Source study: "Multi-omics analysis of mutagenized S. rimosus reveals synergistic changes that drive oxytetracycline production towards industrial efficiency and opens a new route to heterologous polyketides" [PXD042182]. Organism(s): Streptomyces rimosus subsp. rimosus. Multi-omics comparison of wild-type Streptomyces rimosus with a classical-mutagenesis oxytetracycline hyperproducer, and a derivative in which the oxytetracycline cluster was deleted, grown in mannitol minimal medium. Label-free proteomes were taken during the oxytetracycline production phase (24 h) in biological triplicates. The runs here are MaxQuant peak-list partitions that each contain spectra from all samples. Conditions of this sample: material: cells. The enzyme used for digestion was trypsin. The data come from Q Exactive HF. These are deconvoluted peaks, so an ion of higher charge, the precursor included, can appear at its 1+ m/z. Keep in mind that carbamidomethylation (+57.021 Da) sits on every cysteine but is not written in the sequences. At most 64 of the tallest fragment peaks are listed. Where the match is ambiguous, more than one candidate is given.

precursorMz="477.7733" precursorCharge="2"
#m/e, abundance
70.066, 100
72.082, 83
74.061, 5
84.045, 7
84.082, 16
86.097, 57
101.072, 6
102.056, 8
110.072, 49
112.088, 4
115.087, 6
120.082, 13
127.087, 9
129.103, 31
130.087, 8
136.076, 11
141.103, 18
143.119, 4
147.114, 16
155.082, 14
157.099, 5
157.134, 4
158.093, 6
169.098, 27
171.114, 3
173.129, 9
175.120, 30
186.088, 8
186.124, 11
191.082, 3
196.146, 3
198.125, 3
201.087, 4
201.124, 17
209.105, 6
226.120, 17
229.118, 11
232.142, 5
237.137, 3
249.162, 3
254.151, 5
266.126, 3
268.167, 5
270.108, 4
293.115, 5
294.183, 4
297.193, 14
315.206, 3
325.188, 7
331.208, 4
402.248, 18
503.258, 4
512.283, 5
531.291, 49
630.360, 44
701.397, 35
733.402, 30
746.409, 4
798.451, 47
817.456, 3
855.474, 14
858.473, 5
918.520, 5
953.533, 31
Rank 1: VGPAVEAVGR - firm, 99%
Modified residues: none; Formula: C41H71N13O13; Calculated mass: 953.5294 Da; Error: +2.7 ppm; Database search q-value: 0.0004; Source protein: 1-deoxy-D-xylulose-5-phosphate synthase (dxs2, A0ABY3YX40); Location: 477-486; Species: Streptomyces rimosus; Measured neutral mass: 953.532 Da
Assigned peaks: 175.12 = y1, 232.14 = y2, 331.21 = y3, 402.25 = y4, 531.29 = y5, 630.36 = y6, 701.40 = y7, 798.45 = y8, 855.47 = y9, 157.10 = b2, 254.15 = b3, 325.19 = b4, 158.09 = y1-NH3, 129.10 = a2, 297.19 = a4, 127.09 = internal GP-CO, 141.10 = internal PA-CO, 143.12 = internal AV-CO, 155.08 = internal GP, 169.10 = internal PA, 171.11 = internal AV, 201.09 = internal EA, 201.12 = internal VE-CO, 226.12 = internal GPA, 229.12 = internal VE, 268.17 = internal PAV, 70.07 = immonium P, 72.08 = immonium V, 84.05 = immonium E-H2O, 102.06 = immonium E, 112.09 = immonium R-NH3